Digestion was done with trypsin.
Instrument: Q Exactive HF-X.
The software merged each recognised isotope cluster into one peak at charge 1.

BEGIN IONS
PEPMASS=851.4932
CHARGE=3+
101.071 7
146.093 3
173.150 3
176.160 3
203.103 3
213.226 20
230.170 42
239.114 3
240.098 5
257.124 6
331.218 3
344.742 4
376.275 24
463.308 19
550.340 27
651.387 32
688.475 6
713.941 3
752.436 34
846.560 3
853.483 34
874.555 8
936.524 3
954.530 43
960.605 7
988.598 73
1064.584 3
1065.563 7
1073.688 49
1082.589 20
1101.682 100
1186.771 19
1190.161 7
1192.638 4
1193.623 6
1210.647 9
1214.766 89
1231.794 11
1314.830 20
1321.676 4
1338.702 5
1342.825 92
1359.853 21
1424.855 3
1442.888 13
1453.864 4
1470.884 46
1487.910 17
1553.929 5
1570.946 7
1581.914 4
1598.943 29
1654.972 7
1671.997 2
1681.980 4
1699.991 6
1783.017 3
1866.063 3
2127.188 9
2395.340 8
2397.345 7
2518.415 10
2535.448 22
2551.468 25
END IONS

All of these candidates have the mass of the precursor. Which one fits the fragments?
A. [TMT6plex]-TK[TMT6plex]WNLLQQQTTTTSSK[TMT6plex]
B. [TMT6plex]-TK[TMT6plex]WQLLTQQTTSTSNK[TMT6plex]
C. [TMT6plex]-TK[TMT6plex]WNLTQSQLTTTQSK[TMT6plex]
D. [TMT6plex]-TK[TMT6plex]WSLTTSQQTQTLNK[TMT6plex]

A: [TMT6plex]-TK[TMT6plex]WNLLQQQTTTTSSK[TMT6plex]. The number of matched b and y ions is 21 for A, 5 for B, 8 for C and 5 for D.

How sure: 99%
Identified fragments: 376.275 y1, 463.308 y2, 550.340 y3, 651.387 y4, 752.436 y5, 853.483 y6, 954.530 y7, 1082.589 y8, 1210.647 y9, 1338.702 y10, 331.218 b1, 688.475 b2, 344.742 b2 2+, 874.555 b3, 988.598 b4, 1101.682 b5, 1214.766 b6, 1342.825 b7, 1470.884 b8, 1598.943 b9, 1699.991 b10, 936.524 y7-H2O, 1064.584 y8-H2O, 1065.563 y8-NH3, 1192.638 y9-H2O, 1193.623 y9-NH3, 1321.676 y10-NH3, 1453.864 b8-NH3, 1581.914 b9-NH3, 1681.980 b10-H2O, 1783.017 b11-H2O, 846.560 a3, 960.605 a4, 1073.688 a5, 1186.771 a6, 1314.830 a7, 1442.888 a8, 1570.946 a9, 1671.997 a10, 203.103 int TT, 257.124 int QQ, 101.071 imm Q, 230.170 tag ion